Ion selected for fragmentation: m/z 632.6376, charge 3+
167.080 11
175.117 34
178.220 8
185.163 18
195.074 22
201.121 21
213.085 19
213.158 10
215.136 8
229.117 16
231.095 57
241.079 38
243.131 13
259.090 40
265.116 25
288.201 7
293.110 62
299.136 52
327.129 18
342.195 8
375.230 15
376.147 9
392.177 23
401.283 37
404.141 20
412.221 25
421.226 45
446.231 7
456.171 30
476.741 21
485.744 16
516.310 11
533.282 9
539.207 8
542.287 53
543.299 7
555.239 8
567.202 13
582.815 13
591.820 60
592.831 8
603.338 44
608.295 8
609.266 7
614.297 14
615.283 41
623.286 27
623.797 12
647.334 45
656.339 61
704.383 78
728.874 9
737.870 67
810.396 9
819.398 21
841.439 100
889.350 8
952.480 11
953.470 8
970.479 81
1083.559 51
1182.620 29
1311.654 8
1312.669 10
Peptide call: EEYYEVLEHTSDILR (prob. 99%)
Mods: none
Bond coverage: 13 of 14
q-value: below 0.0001
From protein: Aryl-hydrocarbon-interacting protein-like 1 (AIPL1, Q9NZN9)
Measured neutral mass: 1894.891 Da
Peak assignments:
167.080 11 n/a
175.117 34 y1
178.220 8 n/a
185.163 18 internal VL-CO
195.074 22 n/a
201.121 21 internal EV-CO
213.085 19 n/a
213.158 10 internal VL
215.136 8 internal LE-CO
229.117 16 internal EV
231.095 57 a2
241.079 38 b2-H2O
243.131 13 internal LE
259.090 40 b2
265.116 25 internal EY-CO
288.201 7 y2
293.110 62 internal EY
299.136 52 internal YY-CO
327.129 18 internal YY
342.195 8 internal EVL
375.230 15 n/a
376.147 9 n/a
392.177 23 internal YEV
401.283 37 y3
404.141 20 b3-H2O
412.221 25 y7-H2O++
421.226 45 y7++
446.231 7 n/a
456.171 30 internal EYY
476.741 21 y8-H2O++
485.744 16 y8++
516.310 11 y4
533.282 9 y9-H2O++
539.207 8 n/a
542.287 53 y9++
543.299 7 n/a
555.239 8 internal YYEV
567.202 13 b4-H2O
582.815 13 y10-H2O++
591.820 60 y10++
592.831 8 n/a
603.338 44 y5
608.295 8 n/a
609.266 7 n/a
614.297 14 n/a
615.283 41 n/a
623.286 27 n/a
623.797 12 n/a
647.334 45 y11-H2O++
656.339 61 y11++
704.383 78 y6
728.874 9 y12-H2O++
737.870 67 y12++
810.396 9 y13-H2O++
819.398 21 y13++
841.439 100 y7
889.350 8 n/a
952.480 11 y8-H2O
953.470 8 y8-NH3
970.479 81 y8
1083.559 51 y9
1182.620 29 y10
1311.654 8 y11
1312.669 10 y11 isotope

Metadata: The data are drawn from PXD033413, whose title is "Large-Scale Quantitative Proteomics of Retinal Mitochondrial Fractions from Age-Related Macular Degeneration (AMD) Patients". The analysed material came from Homo sapiens. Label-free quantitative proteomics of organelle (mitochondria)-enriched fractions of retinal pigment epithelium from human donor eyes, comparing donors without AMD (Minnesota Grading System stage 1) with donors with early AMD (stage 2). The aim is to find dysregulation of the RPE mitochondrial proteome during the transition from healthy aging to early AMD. Experimental condition: material: retinal pigment epithelium, organelle-enriched fraction; clinical group: early AMD (Minnesota Grading System stage 2). Cleaved with trypsin. The data come from Orbitrap Fusion Lumos.